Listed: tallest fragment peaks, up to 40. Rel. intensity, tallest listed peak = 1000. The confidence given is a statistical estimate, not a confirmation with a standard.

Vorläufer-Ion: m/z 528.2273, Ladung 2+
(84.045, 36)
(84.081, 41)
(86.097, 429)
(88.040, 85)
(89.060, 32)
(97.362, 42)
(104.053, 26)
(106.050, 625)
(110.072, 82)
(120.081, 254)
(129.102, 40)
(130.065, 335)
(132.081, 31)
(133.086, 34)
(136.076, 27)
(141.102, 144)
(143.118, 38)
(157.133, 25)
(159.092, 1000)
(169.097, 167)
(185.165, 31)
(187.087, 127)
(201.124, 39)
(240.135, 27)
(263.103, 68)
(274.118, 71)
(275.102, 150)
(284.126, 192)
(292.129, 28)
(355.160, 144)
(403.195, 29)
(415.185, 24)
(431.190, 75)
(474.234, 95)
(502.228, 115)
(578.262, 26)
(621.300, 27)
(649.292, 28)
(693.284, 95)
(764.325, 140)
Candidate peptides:
* APADFFDWS, probability 0.99
Elemental formula: C51H62N10O15 | Calculated mass: 1054.4396 Da | Explained intensity: 68% | Backbone bonds with an ion: 7 of 8 | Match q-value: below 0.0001 | Source protein: Porphobilinogen deaminase (hemC, A1B853) | Protein positions: 305-313 | Neutral mass: 1054.440 Da | Order not fixed by the main ion series: A1-P2
Ions assigned: 106.050 is y1; 292.129 is y2; 169.097 is b2; 240.135 is b3; 355.160 is b4; 502.228 is b5; 649.292 is b6; 764.325 is b7; 88.040 is y1-H2O; 274.118 is y2-H2O; 141.102 is a2; 474.234 is a5; 621.300 is a6; 263.103 is int(DF); 284.126 is int(PAD); 431.190 is int(PADF); 578.262 is int(PADFF); 693.284 is int(PADFFD); 120.081 is imm. F; 159.092 is imm. W

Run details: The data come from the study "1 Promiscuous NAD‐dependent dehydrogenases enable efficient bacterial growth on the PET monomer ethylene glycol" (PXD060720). Organism(s): Paracoccus denitrificans SD1. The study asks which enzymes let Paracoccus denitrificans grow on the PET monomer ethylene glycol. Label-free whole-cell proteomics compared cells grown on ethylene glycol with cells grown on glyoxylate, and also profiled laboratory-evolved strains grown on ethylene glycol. Sample conditions: material: cells. Digestion of the proteins employed trypsin. Instrument: Orbitrap Exploris 480, HCD.